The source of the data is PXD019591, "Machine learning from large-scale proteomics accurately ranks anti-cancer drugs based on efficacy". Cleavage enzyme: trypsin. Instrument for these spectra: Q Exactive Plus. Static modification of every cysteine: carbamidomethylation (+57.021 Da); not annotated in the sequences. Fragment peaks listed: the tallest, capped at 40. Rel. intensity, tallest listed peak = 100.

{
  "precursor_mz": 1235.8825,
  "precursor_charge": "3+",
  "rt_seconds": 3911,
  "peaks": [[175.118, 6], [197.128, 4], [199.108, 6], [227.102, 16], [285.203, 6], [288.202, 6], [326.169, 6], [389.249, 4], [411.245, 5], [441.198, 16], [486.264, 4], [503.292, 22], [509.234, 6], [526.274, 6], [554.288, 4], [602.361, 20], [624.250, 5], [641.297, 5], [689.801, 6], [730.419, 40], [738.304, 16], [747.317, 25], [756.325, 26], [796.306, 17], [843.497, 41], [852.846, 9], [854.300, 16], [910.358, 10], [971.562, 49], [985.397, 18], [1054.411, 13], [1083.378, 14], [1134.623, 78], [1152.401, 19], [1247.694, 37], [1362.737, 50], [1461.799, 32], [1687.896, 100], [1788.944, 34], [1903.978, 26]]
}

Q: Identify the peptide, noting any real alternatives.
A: {"RKGS(ph)DDDGGDS(ph)PVQDIDTPEVDLYQLQVNTLR": "confident"}

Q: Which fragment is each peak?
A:
175.118	y1
197.128	int PV
199.108	int TP
227.102	int PE
285.203	b2
288.202	y2
326.169	int PEV
389.249	y3
411.245	b4-H3PO4
441.198	int PEVD
486.264	y4-NH3
503.292	y4
526.274	b5-H3PO4
602.361	y5
624.250	b5
641.297	b6-H3PO4
730.419	y6
756.325	b7-H3PO4
796.306	b15-H3PO4²⁺
843.497	y7
852.846	b16-H3PO4²⁺
854.300	b7
910.358	b17-H3PO4²⁺
971.562	y8
985.397	b10-H3PO4
1083.378	b10
1134.623	y9
1152.401	b11-H3PO4
1247.694	y10
1362.737	y11
1461.799	y12
1687.896	y14
1788.944	y15
1903.978	y16

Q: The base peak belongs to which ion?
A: The peak at m/z 1687.896 belongs to y14, i.e. the last 14 residues (PEVDLYQLQVNTLR), charge 1+.

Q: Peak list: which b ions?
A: b2, b5, b7 and b10.